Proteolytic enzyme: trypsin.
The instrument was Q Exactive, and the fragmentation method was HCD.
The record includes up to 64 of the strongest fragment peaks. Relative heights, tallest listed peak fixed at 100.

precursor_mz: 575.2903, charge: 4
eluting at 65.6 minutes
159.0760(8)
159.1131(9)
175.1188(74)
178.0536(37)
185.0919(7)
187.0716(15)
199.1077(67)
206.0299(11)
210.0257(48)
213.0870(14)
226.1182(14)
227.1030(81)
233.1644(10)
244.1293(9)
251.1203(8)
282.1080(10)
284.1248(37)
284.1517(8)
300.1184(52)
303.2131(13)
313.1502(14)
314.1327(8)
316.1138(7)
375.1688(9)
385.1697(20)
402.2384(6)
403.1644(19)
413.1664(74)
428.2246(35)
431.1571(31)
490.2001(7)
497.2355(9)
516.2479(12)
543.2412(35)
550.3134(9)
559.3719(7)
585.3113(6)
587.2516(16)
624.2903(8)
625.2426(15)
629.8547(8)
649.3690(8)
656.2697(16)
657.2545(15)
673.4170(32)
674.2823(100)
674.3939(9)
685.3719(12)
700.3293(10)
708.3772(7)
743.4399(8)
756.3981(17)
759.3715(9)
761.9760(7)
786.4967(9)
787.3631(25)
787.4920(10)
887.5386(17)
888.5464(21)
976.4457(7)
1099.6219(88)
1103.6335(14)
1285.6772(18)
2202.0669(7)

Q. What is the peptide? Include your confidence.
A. DKPSDMIPEGEPDTLNQKKR
Estimated confidence: 98%

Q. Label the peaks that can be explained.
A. 175.12 (y1), 303.21 (y2), 559.37 (y4), 673.42 (y5), 786.50 (y6), 887.54 (y7), 1099.62 (y9), 550.31 (y9^2), 1285.68 (y11), 756.40 (y13^2), 244.13 (b2), 543.24 (b5), 674.28 (b6), 787.36 (b7), 226.12 (b2-H2O), 227.10 (b2-NH3), 656.27 (b6-H2O), 657.25 (b6-NH3), 759.37 (a7), 159.08 (int(EG-CO)), 185.09 (int(PS)), 187.07 (int(EG)), 213.09 (int(PD)), 282.11 (int(PSD-H2O)), 284.12 (int(PEG)), 300.12 (int(PSD)), 314.13 (int(PDT)), 316.11 (int(EGE)), 413.17 (int(PEGE)), 431.16 (int(PSDM)), 625.24 (int(PEGEPD))

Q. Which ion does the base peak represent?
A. m/z 674.2823, ion b6, the first 6 residues (DKPSDM), charge 1+.

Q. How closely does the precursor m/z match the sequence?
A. 0.0 ppm, based on a calculated m/z of 575.2903.

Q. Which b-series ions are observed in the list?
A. b2, b5, b6 and b7.